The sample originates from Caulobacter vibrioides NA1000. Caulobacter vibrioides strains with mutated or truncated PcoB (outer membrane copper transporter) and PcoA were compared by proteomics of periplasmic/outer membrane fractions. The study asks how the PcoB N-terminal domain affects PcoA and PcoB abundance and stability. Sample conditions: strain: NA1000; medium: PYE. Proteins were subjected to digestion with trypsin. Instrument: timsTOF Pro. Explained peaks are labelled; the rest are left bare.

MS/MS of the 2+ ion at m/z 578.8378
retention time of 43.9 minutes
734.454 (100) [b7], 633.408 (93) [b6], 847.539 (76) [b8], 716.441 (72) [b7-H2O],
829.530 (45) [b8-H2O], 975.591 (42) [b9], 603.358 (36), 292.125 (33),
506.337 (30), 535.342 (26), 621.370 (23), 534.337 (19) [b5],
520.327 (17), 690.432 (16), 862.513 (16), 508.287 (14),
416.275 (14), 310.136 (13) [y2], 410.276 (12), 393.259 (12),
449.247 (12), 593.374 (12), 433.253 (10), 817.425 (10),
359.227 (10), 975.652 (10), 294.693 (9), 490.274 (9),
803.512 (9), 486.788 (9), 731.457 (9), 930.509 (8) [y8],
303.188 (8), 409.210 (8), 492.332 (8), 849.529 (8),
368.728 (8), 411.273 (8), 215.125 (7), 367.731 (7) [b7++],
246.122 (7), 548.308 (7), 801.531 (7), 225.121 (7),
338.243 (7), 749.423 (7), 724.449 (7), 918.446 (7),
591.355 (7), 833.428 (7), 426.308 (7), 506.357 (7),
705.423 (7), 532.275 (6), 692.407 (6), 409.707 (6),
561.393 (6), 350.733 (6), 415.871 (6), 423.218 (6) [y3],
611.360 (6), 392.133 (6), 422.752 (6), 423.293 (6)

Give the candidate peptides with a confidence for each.
LLGHLVTLQY - 99%

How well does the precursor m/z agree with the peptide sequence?
m/z calculated: 578.8399. Resulting error: -3.6 ppm.

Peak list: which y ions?
y2, y3 and y8.

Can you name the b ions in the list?
b5, b6, b7, b8 and b9.

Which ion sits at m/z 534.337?
m/z 534.337 is b5: the first 5 residues (LLGHL), charge 1+.